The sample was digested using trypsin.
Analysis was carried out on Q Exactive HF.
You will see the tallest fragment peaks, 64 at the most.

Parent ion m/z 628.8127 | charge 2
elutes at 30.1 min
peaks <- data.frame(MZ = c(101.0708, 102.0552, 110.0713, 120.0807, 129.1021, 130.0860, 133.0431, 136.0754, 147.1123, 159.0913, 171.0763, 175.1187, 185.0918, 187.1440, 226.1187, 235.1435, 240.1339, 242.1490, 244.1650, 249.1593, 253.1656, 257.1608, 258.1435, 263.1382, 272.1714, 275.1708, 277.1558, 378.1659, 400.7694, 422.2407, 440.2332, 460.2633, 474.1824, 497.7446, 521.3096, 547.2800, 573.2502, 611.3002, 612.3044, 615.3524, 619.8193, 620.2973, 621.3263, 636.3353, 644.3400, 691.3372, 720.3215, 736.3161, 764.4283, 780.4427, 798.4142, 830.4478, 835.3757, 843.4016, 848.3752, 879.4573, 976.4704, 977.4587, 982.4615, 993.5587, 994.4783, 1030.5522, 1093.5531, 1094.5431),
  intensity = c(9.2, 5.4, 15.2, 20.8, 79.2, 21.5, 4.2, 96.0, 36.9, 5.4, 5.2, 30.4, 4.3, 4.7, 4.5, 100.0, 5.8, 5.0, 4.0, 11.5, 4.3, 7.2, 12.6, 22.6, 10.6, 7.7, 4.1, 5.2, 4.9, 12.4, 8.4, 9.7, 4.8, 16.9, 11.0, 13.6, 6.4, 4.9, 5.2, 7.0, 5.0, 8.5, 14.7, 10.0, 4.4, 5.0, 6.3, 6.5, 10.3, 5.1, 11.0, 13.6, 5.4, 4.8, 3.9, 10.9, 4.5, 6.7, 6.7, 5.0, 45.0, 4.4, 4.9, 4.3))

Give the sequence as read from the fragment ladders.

With a charge of 2+, the precursor at m/z 628.8127 amounts to 1255.611 Da as a neutral molecule.

The y-ion series, read from the C-terminus, with a start of 19.018 (water plus a proton):
y1 147.1123: +128.0945 = K
y2 275.1708: +128.0585 = Q
y3 422.2407: +147.0699 = F
y4 521.3096: +99.0689 = V
y5 636.3353: +115.0257 = D
y6 764.4283: +128.0930 = K
y7 879.4573: +115.0290 = D
y8 994.4783: +115.0210 = D
y9 1093.5531: +99.0748 = V
From the last y ion to the intact peptide (MH+): 163.07 = Y

b ladder, starting at 1.007 for a proton, read from the N-terminus:
b2 263.1382: +262.1309 = a gap (could be V + Y, in either order)
b3 378.1659: +115.0277 = D
b(n) 736.3161: +358.1502 = an unread stretch
b(n) 835.3757: +99.0596 = V
b(n) 982.4615: +147.0858 = F
Remainder from the last b ion to MH+ minus water: 256.15 = a gap (could be K + Q, in either order)

The peptide in the match is YVDDKDVFQK, at 1255.608 Da by calculation.

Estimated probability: 0.99
Assignments: 101.0708 = immonium Q; 120.0807 = immonium F; 129.1021 = y1-H2O; 130.0860 = y1-NH3; 136.0754 = immonium Y; 147.1123 = y1; 235.1435 = a2; 257.1608 = y2-H2O; 258.1435 = y2-NH3; 263.1382 = b2; 275.1708 = y2; 378.1659 = b3; 422.2407 = y3; 440.2332 = y7 2+; 474.1824 = internal DDKD; 497.7446 = y8 2+; 521.3096 = y4; 547.2800 = y9 2+; 620.2973 = precursor-NH3 2+; 636.3353 = y5; 736.3161 = b6; 764.4283 = y6; 835.3757 = b7; 879.4573 = y7; 976.4704 = y8-H2O; 977.4587 = y8-NH3; 982.4615 = b8; 994.4783 = y8; 1093.5531 = y9